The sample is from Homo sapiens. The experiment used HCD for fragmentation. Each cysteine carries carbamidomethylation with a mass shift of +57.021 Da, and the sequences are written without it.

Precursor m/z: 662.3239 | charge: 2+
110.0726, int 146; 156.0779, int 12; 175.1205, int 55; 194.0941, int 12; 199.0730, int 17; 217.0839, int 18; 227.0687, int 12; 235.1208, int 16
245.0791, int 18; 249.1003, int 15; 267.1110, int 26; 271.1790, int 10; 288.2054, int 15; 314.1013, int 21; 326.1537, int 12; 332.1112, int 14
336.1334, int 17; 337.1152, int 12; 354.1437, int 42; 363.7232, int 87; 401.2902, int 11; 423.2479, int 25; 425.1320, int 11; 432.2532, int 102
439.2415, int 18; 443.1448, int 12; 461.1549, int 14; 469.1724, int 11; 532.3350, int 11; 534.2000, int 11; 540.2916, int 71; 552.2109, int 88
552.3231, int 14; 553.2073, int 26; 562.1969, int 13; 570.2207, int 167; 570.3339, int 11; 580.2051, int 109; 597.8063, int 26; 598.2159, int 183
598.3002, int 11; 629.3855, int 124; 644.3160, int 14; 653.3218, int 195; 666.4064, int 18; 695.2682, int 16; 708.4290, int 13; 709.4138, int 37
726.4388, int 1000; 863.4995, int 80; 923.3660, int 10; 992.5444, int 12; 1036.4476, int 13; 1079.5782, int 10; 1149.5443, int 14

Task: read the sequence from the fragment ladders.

Precursor m/z 662.3239, charge 2+, neutral mass 1322.633 Da.

y series, read from the C-terminus, starting from water plus a proton (19.018):
y1 175.1205: +156.1027 = R
y2 288.2054: +113.0849 = L/I
y3 401.2902: +113.0848 = L/I
y4 532.3350: +131.0448 = M
y5 629.3855: +97.0505 = P
y6 726.4388: +97.0533 = P
y7 863.4995: +137.0607 = H
y8 992.5444: +129.0449 = E
y9 1079.5782: +87.0338 = S
What is left from the last y ion to MH+: 244.06 = a gap, perhaps D + E

The b ladder begins at 1.007 (a proton) and is read from the N-terminus:
b2 245.0791: +244.0718 = a gap, perhaps D + E, or M(+15.99) + P
b3 332.1112: +87.0321 = S
b4 461.1549: +129.0437 = E
b5 598.2159: +137.0610 = H
b6 695.2682: +97.0523 = P
b8 923.3660: +228.0978 = a gap, perhaps D + L/I, or E + V, or M + P, or N + N
b9 1036.4476: +113.0816 = L/I
b10 1149.5443: +113.0967 = L/I
Difference between MH+ less water and the last b ion: 156.09 = R

These steps get as far as <gap 244.0718>SEHPPMLLR, leaving the gaps open. L is written for L/I.

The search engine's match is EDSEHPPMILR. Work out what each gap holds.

- ED: calculated 244.070, observed 244.0718
The whole peptide comes to 1322.629 Da, against 1322.633 measured.

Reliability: 0.99
Fragment ions: 175.1205 -> y(1) +R, 288.2054 -> y(2) +L, 401.2902 -> y(3) +I, 532.3350 -> y(4) +M, 629.3855 -> y(5) +P, 726.4388 -> y(6) +P, 363.7232 -> y(6) 2+, 863.4995 -> y(7) +H, 432.2532 -> y(7) 2+, 992.5444 -> y(8) +E, 1079.5782 -> y(9) +S, 540.2916 -> y(9) 2+, 597.8063 -> y(10) 2+ +D, 245.0791 -> b(2) +ED, 332.1112 -> b(3) +S, 461.1549 -> b(4) +E, 598.2159 -> b(5) +H, 695.2682 -> b(6) +P, 923.3660 -> b(8) +PM, 1036.4476 -> b(9) +I, 1149.5443 -> b(10) +L, 271.1790 -> y(2)-NH3, 709.4138 -> y(6)-NH3, 227.0687 -> b(2)-H2O, 314.1013 -> b(3)-H2O, 443.1448 -> b(4)-H2O, 580.2051 -> b(5)-H2O, 217.0839 -> a(2), 570.2207 -> a(5), 653.3218 -> precursor-H2O 2+, 235.1208 -> internal HP, 249.1003 -> internal EH-H2O, 267.1110 -> internal EH, 326.1537 -> internal PPM, 336.1334 -> internal SEH-H2O, 354.1437 -> internal SEH, 439.2415 -> internal PPMI, 469.1724 -> internal DSEH, 552.3231 -> internal PPMIL, 110.0726 -> immonium H